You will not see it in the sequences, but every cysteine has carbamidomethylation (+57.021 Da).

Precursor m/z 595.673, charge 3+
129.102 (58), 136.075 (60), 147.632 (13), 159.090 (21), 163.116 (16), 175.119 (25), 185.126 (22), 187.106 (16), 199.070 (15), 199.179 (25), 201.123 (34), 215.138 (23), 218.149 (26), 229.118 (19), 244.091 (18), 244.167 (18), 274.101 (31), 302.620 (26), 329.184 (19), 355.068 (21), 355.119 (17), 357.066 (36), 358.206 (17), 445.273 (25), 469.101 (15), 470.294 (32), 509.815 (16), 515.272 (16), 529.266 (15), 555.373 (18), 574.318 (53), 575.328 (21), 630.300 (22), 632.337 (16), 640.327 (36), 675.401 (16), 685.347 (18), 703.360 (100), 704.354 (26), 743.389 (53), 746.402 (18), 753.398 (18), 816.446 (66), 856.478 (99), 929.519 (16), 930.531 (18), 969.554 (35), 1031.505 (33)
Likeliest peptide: TGDIKDLIILEEGGIAK
How sure: secure
Modifications: none; Chemical formula: C79H137N19O27; Calculated mass: 1783.9931 Da; Share of listed intensity explained: 54%; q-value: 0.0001; Protein's organism: Aspergillus brasiliensis; Precursor neutral mass: 1783.997 Da
Peak labels:
129.102  y1-18
185.126  internal IA
201.123  y2-17
218.149  y2
229.118  internal DI
244.091  internal EGG
274.101  b3
445.273  y5
470.294  internal IKDL
515.272  b5
574.318  y6
630.300  b6
685.347  y7-18
703.360  y7
743.389  b7
816.446  y8
856.478  b8
929.519  y9
969.554  b9

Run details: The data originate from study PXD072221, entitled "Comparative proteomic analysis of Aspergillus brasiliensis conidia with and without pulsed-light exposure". Sample from Aspergillus brasiliensis CBS 101740. The sample: strain: CBS 101740; material: conidia; treatment: untreated control; dose: 0 J/cm2. The peptides result from digestion with trypsin. Recorded on Q Exactive HF.